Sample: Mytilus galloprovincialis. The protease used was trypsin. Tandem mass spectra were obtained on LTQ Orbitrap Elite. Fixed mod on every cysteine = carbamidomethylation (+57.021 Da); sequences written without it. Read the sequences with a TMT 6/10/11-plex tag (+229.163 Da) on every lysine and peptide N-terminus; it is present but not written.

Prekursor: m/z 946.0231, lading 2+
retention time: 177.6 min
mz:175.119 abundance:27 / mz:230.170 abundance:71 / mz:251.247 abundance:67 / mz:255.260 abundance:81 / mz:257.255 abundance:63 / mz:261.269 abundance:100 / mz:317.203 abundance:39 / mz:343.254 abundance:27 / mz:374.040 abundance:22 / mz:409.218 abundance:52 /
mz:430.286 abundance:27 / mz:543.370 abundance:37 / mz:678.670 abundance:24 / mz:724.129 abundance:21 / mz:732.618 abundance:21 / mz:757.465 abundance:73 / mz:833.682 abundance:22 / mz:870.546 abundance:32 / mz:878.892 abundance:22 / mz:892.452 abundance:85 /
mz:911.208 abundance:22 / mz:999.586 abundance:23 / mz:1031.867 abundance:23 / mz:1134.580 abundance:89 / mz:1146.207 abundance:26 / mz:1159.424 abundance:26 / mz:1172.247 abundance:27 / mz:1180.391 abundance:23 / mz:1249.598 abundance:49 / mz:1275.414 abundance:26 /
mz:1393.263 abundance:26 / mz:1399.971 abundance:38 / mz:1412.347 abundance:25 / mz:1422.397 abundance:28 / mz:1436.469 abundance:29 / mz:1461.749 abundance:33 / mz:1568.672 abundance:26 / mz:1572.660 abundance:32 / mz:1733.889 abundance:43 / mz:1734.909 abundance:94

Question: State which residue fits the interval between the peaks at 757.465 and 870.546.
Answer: With a residue mass of 113.084, leucine or isoleucine (L/I) matches the gap of 113.081.

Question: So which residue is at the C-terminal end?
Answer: It is arginine (R).

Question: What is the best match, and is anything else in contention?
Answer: SILVDLEPGTLDYAR, confident

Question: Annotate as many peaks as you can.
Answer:
| m/z | ion |
|---|---|
| 175.119 | y1 |
| 230.170 | intact tag |
| 317.203 | b1 |
| 409.218 | y3 |
| 430.286 | b2 |
| 543.370 | b3 |
| 757.465 | b5 |
| 870.546 | b6 |
| 892.452 | y8 |
| 999.586 | b7 |
| 1134.580 | y10 |
| 1249.598 | y11 |
| 1461.749 | y13 |

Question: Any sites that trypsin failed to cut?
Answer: No site was missed.

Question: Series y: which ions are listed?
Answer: y1, y3, y8, y10, y11 and y13.

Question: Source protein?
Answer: Tubulin beta chain (MGAL_10B025482, A0A8B6GKP7), residues 63 to 77; number of other genes with the same peptide: 1.